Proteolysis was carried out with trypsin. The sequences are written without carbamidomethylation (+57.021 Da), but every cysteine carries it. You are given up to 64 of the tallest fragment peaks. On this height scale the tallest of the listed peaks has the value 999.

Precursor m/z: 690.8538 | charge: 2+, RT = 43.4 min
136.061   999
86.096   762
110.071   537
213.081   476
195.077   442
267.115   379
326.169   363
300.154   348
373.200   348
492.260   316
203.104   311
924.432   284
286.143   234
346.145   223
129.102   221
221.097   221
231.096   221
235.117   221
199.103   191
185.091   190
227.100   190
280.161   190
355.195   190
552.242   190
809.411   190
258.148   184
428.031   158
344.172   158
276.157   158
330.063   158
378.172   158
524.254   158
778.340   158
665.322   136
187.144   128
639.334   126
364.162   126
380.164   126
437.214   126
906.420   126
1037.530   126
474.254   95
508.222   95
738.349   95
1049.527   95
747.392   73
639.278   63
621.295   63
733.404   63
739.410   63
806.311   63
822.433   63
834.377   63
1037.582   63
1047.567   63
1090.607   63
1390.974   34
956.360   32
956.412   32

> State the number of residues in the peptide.
Residue count: 12.

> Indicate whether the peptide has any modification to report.
Negative.

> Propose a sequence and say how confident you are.
ETLLDAVEHPEK
Confidence in the match: very strong, 99%

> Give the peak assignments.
[(276.16, "y2+"), (373.20, "y3+"), (639.33, "y5+"), (738.35, "y6+"), (809.41, "y7+"), (924.43, "y8+"), (1037.53, "y9+"), (231.10, "b2+"), (344.17, "b3+"), (129.10, "y1-H2O+"), (258.15, "y2-H2O+"), (355.20, "y3-H2O+"), (492.26, "y4-H2O+"), (621.30, "y5-H2O+"), (906.42, "y8-H2O+"), (213.08, "b2-H2O+"), (326.17, "b3-H2O+"), (203.10, "a2+"), (199.10, "internal PE-CO"), (227.10, "internal PE"), (235.12, "internal HP"), (286.14, "internal DAV"), (300.15, "internal LDA"), (346.15, "internal EHP-H2O"), (364.16, "internal EHP"), (437.21, "internal AVEH"), (86.10, "L/I immonium"), (110.07, "H immonium")]

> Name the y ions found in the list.
y2, y3, y5, y6, y7, y8 and y9.